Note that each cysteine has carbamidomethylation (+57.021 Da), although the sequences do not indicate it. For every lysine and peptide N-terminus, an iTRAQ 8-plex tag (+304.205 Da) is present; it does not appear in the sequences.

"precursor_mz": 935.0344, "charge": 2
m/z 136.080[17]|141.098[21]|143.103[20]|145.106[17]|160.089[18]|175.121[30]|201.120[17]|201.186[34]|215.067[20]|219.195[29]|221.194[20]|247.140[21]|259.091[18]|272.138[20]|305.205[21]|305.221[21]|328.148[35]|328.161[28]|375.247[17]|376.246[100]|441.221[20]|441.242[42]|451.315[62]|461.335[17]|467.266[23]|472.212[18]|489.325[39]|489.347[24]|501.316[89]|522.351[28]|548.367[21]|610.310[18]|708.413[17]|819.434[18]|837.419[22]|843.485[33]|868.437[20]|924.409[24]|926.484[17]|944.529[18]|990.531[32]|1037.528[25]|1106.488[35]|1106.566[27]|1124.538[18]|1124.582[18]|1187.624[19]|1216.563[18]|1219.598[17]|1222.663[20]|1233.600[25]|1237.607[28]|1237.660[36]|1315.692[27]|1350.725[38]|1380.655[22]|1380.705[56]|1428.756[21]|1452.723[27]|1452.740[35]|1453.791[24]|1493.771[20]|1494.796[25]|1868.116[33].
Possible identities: {"AIFNEQVFDLVNR": "very strong"}
Modifications: only the fixed ones
Monoisotopic mass: 1868.0099 Da
Error: +23.7 ppm
Cleavages seen: 6 of 12
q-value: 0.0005
Organism: Arachis hypogaea
Observed mass: 1868.054 Da
Order not fixed by the main ion series: N4-E5, Q6-D9, L10-N12
Identified fragments: 175.121 (y1), 272.138 (y2-NH3), 376.246 (b1), 461.335 (a2), 489.325 (b2), 501.316 (y4), 926.484 (parent-NH3++), 990.531 (y8), 1233.600 (y10), 1350.725 (b9-H2O), 1380.705 (y11), 1493.771 (y12)

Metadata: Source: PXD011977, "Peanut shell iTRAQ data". Species: Arachis hypogaea. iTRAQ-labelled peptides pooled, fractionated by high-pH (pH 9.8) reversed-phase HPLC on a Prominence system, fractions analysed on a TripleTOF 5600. Sample details: run type: fraction series; material: shell; extract: high-pH reversed-phase peptide fraction; itraq channels: mixed treatment conditions. Peptides were produced with trypsin as the protease. MS instrument: TripleTOF 5600.